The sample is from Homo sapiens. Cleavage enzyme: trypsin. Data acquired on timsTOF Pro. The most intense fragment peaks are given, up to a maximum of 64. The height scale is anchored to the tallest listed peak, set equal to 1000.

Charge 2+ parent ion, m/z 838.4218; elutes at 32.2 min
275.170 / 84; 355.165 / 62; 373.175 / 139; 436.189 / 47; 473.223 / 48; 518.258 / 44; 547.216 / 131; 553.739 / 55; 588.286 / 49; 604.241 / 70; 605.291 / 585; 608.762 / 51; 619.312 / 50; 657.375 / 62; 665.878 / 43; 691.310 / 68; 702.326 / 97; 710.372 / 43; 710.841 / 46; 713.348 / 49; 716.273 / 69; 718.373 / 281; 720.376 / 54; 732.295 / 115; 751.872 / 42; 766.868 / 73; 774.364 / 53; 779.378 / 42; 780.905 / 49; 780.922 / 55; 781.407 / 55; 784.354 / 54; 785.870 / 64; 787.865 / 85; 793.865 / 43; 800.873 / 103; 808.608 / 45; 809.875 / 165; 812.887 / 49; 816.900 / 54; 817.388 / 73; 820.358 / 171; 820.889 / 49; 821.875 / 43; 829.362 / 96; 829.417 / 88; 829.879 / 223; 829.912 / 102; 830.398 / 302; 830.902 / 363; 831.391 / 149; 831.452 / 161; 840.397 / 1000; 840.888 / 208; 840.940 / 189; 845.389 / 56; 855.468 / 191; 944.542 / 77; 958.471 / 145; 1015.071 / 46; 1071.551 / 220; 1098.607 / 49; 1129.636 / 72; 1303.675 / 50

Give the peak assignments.
- y(5), 605.29
- y(6), 718.37
- b(9), 1071.55
- y(7), 831.45
- b(8), 958.47
- b(3), 373.18
- b(4), 547.22
- b(6), 732.30
- p-NH3++, 829.91
- p-H2O++, 829.42
- y(2), 275.17
- y(8), 944.54
- a(7), 817.39
- y(10), 1129.64
- b(5), 604.24
- b(3)-H2O, 355.17
- b(7), 845.39
- y(13)++ 13C, 781.41
- y(11), 1303.68
- y(13)++, 780.91
- y(4), 518.26

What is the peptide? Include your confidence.
- DKEC(+71.04)GQLLISENQK: secure, 99%

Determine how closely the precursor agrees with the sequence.
Taking 838.4196 as the calculated m/z, the error equals +2.6 ppm.

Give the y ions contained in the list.
y2, y4, y5, y6, y7, y8, y10, y11 and y13.

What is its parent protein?
PHD finger protein 6 (PHF6, Q8IWS0), residues 25 to 38.